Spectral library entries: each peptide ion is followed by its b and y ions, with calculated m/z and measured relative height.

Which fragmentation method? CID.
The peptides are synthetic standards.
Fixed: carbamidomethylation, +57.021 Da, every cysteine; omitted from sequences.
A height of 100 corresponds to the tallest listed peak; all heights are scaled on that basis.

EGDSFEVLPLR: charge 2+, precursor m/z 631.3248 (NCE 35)
302.098,2 b(3)|385.256,100 y(3)|389.130,2 b(4)|498.340,77 y(4)|536.199,7 b(5)
597.408,31 y(5)|665.241,6 b(6)|726.451,39 y(6)|764.310,19 b(7)|873.519,12 y(7)
877.394,28 b(8)|960.551,5 y(8)|1075.578,1 y(9)|1087.531,2 b(10)

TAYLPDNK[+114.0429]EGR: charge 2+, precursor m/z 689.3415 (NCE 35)
232.140,1 y(2)|336.155,26 b(3)|449.239,11 b(4)|465.225,26 y(7)^2|521.767,15 y(8)^2
603.321,21 y(4)|661.319,2 b(6)|717.364,4 y(5)|832.391,2 y(6)|929.444,100 y(7)
1042.528,8 y(8)|1146.543,1 b(9)|1203.564,1 b(10)|1205.591,2 y(9)

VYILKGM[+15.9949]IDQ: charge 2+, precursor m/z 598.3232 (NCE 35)
263.139,65 b(2)|354.173,5 y(6)^2|375.187,30 y(3)|376.223,35 b(3)|410.715,2 y(7)^2
467.257,45 y(8)^2|489.307,10 b(4)|525.289,8 b(9)^2|548.789,20 y(9)^2|579.244,5 y(5)
674.424,12 b(6)|820.423,48 y(7)|821.459,90 b(7)|933.507,100 y(8)|934.543,27 b(8)

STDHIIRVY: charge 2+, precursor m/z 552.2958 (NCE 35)
182.081,11 y(1)|281.150,9 y(2)|400.742,89 y(6)^2|412.225,100 b(7)^2|437.251,60 y(3)
441.173,47 b(4)|458.256,51 y(7)^2|461.759,93 b(8)^2|508.780,16 y(8)^2|663.419,76 y(5)
667.341,20 b(6)|800.478,16 y(6)|823.442,9 b(7)|915.505,11 y(7)|922.510,9 b(8)

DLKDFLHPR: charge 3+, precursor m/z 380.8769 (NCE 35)
205.119,32 y(3)^2|229.118,11 b(2)|261.661,5 y(4)^2|272.172,90 y(2)|335.195,47 y(5)^2
392.709,37 y(6)^2|409.231,42 y(3)|435.229,47 b(7)^2|456.756,100 y(7)^2|472.240,26 b(4)
513.298,11 y(8)^2|522.315,5 y(4)|619.309,16 b(5)|732.393,16 b(6)|784.410,11 y(6)

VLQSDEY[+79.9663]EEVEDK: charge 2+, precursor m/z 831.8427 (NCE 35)
262.140,7 y(2)|341.218,13 b(3)|374.672,1 y(6)^2|391.182,24 y(3)|428.250,4 b(4)
490.251,16 y(4)|543.277,7 b(5)|560.708,3 y(8)^2|618.221,2 y(9)^2|619.293,12 y(5)
661.737,1 y(10)^2|672.320,4 b(6)|725.766,100 y(11)^2|748.336,18 y(6)|782.309,27 y(12)^2
915.350,5 b(7)|991.366,32 y(7)|1044.392,7 b(8)|1120.408,23 y(8)|1173.435,14 b(9)
1235.435,36 y(9)|1272.503,21 b(10)|1322.467,97 y(10)|1401.546,10 b(11)|1450.526,2 y(11)
1516.573,4 b(12)

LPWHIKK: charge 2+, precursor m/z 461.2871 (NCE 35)
147.113,6 y(1)|211.144,5 b(2)|275.208,3 y(2)|324.187,2 b(5)^2|356.219,28 y(5)^2
388.292,9 y(3)|397.223,6 b(3)|404.745,100 y(6)^2|525.351,10 y(4)|534.282,6 b(4)
647.366,13 b(5)|711.430,25 y(5)|775.461,26 b(6)|808.483,11 y(6)

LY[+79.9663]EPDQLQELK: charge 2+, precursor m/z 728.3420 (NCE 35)
260.197,2 y(2)|357.121,40 b(2)|389.239,4 y(3)|485.764,1 y(8)^2|486.164,64 b(3)
517.298,9 y(4)|550.285,23 y(9)^2|583.216,1 b(4)|630.382,13 y(5)|671.800,3 y(10)^2
698.243,6 b(5)|758.441,10 y(6)|826.302,7 b(6)|873.468,4 y(7)|939.386,8 b(7)
970.520,100 y(8)|1067.444,5 b(8)|1099.563,53 y(9)|1196.487,5 b(9)|1309.571,6 b(10)
1342.593,3 y(10)

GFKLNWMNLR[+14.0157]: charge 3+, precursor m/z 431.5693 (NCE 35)
189.135,8 y(1)|205.097,7 b(2)|208.634,2 y(3)^2|274.155,6 y(4)^2|302.219,13 y(2)
333.192,3 b(3)|367.194,11 y(5)^2|373.703,14 b(6)^2|416.262,100 y(3)|424.216,2 y(6)^2
439.223,6 b(7)^2|446.276,2 b(4)|480.758,3 y(7)^2|496.245,3 b(8)^2|544.805,37 y(8)^2
547.302,24 y(4)|552.787,2 b(9)^2|560.319,9 b(5)|618.340,18 y(9)^2|733.381,2 y(5)
746.398,11 b(6)

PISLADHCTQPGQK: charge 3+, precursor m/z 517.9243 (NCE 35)
211.144,9 b(2)|298.176,2 b(3)|367.695,4 b(7)^2|409.695,3 y(7)^2|411.260,1 b(4)
429.246,9 y(4)|447.711,4 b(8)^2|478.224,8 y(8)^2|482.297,9 b(5)|498.234,2 b(9)^2
535.738,3 y(9)^2|562.264,2 b(10)^2|571.256,5 y(10)^2|597.324,4 b(6)|627.798,8 y(11)^2
658.352,7 y(6)|671.314,100 y(12)^2|703.330,2 b(13)^2|727.856,24 y(13)^2|734.383,2 b(7)
818.383,5 y(7)